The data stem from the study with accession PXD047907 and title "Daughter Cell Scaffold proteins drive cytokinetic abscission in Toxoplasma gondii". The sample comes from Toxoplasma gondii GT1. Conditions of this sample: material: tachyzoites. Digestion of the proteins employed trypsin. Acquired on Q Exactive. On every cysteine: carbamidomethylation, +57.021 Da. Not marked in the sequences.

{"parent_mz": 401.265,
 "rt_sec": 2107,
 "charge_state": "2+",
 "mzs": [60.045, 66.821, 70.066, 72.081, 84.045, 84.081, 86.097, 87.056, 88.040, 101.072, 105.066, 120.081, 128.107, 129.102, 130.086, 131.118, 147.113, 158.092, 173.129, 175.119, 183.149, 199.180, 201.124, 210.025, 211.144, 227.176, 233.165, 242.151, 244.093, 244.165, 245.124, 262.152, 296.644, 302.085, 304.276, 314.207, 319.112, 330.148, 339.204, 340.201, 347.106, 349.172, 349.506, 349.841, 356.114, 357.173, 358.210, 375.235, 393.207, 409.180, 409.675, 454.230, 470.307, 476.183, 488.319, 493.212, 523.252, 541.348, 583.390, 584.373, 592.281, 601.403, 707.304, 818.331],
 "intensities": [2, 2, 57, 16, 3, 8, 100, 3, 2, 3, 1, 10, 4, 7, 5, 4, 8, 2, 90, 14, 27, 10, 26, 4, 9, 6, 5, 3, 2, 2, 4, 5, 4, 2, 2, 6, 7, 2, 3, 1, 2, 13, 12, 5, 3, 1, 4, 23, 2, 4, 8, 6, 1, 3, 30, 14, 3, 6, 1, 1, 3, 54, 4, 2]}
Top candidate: SILLLSR (prob. 80%) or SLLLLSR (prob. 15%)
I/L variants: identical fragment masses.
Measured neutral mass: 800.515 Da
Ion assignments (best match): 175.119 y1, 262.152 y2, 375.235 y3, 488.319 y4, 601.403 y5, 201.124 b2, 314.207 b3, 158.092 y1-NH3, 245.124 y2-NH3, 358.210 y3-NH3, 470.307 y4-H2O, 583.390 y5-H2O, 584.373 y5-NH3, 60.045 a1, 173.129 a2, 199.180 int(IL-CO), 227.176 int(IL), 86.097 immonium L/I